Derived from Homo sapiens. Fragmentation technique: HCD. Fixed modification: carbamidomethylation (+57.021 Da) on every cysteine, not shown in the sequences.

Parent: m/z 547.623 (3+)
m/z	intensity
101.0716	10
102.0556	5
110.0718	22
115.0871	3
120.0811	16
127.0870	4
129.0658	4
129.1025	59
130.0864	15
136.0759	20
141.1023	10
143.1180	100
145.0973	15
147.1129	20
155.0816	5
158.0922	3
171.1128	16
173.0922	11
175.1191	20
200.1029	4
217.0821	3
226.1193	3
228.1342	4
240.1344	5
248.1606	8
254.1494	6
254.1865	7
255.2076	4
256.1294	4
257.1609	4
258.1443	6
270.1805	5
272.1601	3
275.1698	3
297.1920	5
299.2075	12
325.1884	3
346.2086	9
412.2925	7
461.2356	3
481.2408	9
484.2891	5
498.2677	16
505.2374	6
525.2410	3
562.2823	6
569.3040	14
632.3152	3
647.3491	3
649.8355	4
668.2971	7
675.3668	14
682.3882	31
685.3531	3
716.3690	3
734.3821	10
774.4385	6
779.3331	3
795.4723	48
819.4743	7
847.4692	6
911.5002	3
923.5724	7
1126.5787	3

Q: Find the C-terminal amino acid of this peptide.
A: Residue: lysine (K).

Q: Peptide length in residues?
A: Length: 16 residues.

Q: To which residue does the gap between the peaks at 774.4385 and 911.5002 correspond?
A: For a gap of 137.0617, the match is histidine (H), with residue mass 137.0589.

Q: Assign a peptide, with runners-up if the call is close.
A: GLTATATNHVLTDAQK (very strong)

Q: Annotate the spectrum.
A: 101.0716 immonium Q | 110.0718 immonium H | 129.1025 y1-H2O+ | 130.0864 y1-NH3+ | 143.1180 a2+ | 147.1129 y1+ | 171.1128 b2+ | 254.1494 b3-H2O+ | 257.1609 y2-H2O+ | 258.1443 y2-NH3+ | 272.1601 b3+ | 275.1698 y2+ | 325.1884 b4-H2O+ | 346.2086 y3+ | 461.2356 y4+ | 562.2823 y5+ | 649.8355 y12++ | 675.3668 y6+ | 685.3531 y13++ | 774.4385 y7+ | 911.5002 y8+ | 1126.5787 y10+

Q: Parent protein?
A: ATP-dependent DNA helicase Q1 (RECQL, P46063), residues 252 to 267.

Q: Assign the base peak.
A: The ion observed at m/z 143.1180 is a2+. It represents the first 2 residues (GL), charge 1+, minus CO.

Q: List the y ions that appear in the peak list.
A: y1, y2, y3, y4, y5, y6, y7, y8, y10, y12 and y13.